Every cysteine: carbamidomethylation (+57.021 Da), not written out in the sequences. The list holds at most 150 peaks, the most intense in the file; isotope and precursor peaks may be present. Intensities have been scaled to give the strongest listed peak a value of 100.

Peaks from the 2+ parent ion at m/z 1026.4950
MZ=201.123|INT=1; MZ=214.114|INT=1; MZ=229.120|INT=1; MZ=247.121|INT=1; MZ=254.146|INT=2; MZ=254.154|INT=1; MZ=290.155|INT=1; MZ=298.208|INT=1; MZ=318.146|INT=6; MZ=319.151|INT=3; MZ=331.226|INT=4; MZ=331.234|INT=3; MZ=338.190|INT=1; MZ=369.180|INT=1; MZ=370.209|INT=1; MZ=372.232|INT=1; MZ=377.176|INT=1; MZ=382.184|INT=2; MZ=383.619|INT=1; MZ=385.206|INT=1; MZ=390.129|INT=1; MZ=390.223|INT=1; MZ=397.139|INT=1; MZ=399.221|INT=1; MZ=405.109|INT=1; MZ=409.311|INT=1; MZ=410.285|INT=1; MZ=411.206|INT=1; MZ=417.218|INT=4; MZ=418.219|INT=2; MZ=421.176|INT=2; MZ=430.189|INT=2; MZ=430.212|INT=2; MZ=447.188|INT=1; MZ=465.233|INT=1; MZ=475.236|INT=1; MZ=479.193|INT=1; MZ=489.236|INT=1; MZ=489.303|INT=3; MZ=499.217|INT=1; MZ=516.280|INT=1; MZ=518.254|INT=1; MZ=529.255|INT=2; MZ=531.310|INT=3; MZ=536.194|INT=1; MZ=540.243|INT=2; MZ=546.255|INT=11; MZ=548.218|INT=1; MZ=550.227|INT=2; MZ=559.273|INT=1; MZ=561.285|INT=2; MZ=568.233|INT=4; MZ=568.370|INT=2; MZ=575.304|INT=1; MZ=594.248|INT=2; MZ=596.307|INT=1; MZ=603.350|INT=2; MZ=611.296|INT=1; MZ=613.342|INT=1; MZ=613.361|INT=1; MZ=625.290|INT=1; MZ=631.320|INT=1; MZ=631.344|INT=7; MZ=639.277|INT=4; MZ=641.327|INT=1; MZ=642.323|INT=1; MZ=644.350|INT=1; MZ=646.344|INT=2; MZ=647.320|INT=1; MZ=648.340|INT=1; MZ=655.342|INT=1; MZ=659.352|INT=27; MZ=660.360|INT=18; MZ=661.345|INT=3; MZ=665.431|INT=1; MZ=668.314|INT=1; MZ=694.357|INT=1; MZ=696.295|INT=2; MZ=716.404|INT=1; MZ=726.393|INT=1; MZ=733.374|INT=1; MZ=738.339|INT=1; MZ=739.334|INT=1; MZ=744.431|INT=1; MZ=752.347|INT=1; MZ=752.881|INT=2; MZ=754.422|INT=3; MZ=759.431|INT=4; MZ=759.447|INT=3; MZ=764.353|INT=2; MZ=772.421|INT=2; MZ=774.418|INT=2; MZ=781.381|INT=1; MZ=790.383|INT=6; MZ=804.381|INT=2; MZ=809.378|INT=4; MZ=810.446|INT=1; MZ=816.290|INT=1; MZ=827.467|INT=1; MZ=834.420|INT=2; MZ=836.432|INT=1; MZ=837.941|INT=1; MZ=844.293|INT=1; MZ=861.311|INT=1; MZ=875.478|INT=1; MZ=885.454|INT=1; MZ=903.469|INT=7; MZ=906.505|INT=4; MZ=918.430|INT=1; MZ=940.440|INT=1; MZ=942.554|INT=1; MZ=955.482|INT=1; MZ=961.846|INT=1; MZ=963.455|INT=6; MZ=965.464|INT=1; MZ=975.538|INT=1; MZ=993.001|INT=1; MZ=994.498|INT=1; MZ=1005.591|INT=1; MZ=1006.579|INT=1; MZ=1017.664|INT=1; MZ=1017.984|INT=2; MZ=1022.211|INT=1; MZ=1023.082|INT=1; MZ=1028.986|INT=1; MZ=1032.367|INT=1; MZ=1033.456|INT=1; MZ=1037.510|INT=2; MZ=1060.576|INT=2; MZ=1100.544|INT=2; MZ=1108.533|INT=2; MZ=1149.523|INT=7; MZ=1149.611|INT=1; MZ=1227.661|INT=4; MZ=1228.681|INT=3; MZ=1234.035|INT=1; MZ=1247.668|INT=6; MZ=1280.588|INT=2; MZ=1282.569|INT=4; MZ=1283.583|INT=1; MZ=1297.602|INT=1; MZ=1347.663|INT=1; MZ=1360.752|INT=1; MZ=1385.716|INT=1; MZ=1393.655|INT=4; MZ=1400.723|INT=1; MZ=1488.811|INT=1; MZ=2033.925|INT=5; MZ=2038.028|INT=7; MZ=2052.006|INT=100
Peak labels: 331.23 [y3]; 531.31 [y5]; 646.34 [y6]; 733.37 [y7]; 834.42 [y8]; 963.46 [y9]; 1149.52 [y11]; 1280.59 [y12]; 1393.66 [y13]; 318.15 [b3]; 417.22 [b4]; 546.26 [b5]; 659.35 [b6]; 772.42 [b7]; 903.47 [b8]; 201.12 [y2-NH3]; 809.38 [y15-H2O 2+]; 641.33 [b6-H2O]; 754.42 [b7-H2O]; 885.45 [b8-H2O]; 290.16 [a3]; 744.43 [a7]; 875.48 [a8]; 994.50 [parent-CH4SO 2+]; 1017.98 [parent-NH3 2+]; 385.21 [internal EALA]; 399.22 [internal GLVE]; 319.15 [b3 M+1]; 418.22 [b4 M+1]; 660.36 [b6 M+1]
Best hit: M(ox)GLVEIIMGEETSDEALAK 0.99
PTMs: oxidation on M1; Chemical formula: C86H146N20O33S2; Theoretical neutral mass: 2050.9803 Da; Matched intensity: 31%; Bond coverage: 12 of 18; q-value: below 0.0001; Taxon: Caulobacter vibrioides

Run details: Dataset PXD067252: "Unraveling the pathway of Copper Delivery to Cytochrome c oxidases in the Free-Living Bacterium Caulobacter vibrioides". The sample was obtained from Caulobacter vibrioides NA1000. Enzyme used for proteolysis: trypsin. Acquisition instrument: timsTOF Pro.